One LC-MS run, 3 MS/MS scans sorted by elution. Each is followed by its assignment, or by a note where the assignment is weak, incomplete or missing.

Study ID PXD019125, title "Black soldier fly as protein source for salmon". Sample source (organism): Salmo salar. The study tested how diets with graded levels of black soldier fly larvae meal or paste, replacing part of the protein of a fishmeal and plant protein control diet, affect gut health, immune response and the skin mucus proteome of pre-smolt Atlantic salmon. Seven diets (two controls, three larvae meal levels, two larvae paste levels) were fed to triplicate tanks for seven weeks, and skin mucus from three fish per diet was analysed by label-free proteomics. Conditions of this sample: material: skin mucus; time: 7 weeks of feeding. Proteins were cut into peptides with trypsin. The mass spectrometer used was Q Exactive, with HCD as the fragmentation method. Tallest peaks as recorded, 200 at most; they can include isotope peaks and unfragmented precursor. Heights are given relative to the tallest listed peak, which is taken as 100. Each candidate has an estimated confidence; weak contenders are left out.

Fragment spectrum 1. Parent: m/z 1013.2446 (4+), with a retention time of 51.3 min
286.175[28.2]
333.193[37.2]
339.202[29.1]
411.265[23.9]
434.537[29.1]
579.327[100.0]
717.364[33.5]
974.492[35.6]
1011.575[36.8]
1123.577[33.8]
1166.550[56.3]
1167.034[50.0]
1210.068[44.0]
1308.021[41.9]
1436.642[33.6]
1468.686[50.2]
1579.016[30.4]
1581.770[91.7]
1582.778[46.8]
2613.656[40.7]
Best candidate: VSVVAQSSPFKQEMLSPSEC[Carbamidomethyl]YILDNGSDC[Carbamidomethyl]KIFVWK selected as M+1
Confidence in the match: 60%
Annotated peaks:
  333.193 y2+
  579.327 y4+
  1468.686 y12+
  1581.770 y13+
  286.175 b3+
  1582.778 y13+ iso1

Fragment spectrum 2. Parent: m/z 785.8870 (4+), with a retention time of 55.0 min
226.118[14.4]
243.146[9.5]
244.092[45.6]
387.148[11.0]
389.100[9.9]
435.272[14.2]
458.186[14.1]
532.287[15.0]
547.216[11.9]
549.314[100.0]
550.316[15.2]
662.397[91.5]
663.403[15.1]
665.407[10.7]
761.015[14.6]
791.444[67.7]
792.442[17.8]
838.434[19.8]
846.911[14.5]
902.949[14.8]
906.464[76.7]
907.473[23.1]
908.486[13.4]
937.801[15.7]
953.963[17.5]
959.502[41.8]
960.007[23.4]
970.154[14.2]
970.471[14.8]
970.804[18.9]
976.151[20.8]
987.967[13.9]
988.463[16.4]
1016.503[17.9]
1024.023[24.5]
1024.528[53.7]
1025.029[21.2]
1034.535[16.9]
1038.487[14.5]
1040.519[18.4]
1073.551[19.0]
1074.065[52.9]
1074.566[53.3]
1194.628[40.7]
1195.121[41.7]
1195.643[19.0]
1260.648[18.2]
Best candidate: DVDGAYMNKVELEARVDSLQDEINFLR selected as M+1
Confidence in the match: 50%
Close rivals: DVDGAYMN[Deamidated]KVELEARVDSLQDEINFLR 35%
The extra dalton could be deamidation or an isotope peak.
Annotated peaks (best match):
  435.272 y3+
  549.314 y4+
  662.397 y5+
  791.444 y6+
  906.464 y7+
  1034.535 y8+
  838.434 y14++
  902.949 y15++
  959.502 y16++
  1024.023 y17++
  1073.551 y18++
  1194.628 y20++
  387.148 b4+
  458.186 b5+
  532.287 y4-NH3+
  1016.503 y8-H2O+
  987.967 b18-H2O++
  243.146 internal NK
  244.092 internal QD
  550.316 y4+ iso1
  663.403 y5+ iso1
  792.442 y6+ iso1
  907.473 y7+ iso1
  960.007 y16++ iso1
  988.463 b18-H2O++ iso1
  1024.528 y17++ iso1
  1025.029 y17++ iso2
  1195.121 y20++ iso1

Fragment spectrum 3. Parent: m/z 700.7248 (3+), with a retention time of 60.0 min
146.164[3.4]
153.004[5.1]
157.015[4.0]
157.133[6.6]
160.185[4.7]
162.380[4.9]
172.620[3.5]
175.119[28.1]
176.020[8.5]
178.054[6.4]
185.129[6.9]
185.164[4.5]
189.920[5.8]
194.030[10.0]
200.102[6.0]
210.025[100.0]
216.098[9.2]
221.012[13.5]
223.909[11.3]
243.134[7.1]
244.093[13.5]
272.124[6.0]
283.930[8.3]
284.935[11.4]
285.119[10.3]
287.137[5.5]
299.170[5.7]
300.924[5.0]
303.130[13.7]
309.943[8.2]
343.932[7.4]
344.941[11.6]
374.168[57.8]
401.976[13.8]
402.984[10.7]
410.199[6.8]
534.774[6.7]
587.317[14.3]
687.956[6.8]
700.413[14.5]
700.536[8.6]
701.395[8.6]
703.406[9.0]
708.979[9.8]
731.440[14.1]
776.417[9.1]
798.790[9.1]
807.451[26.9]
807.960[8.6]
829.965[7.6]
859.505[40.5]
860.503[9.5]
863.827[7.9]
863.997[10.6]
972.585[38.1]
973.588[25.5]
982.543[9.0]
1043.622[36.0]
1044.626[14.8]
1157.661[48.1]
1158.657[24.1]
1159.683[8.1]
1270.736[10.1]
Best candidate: SSQAIVDGALNALQTLVKDR selected as M+1
Confidence in the match: 90%
Annotated peaks:
  175.119 y1+
  731.440 y6+
  859.505 y7+
  972.585 y8+
  1043.622 y9+
  1157.661 y10+
  1270.736 y11+
  303.130 b3+
  374.168 b4+
  285.119 b3-H2O+
  244.093 internal DGA
  272.124 internal VDG
  287.137 internal SQA
  299.170 internal ALN
  860.503 y7+ iso1
  973.588 y8+ iso1
  1044.626 y9+ iso1
  1158.657 y10+ iso1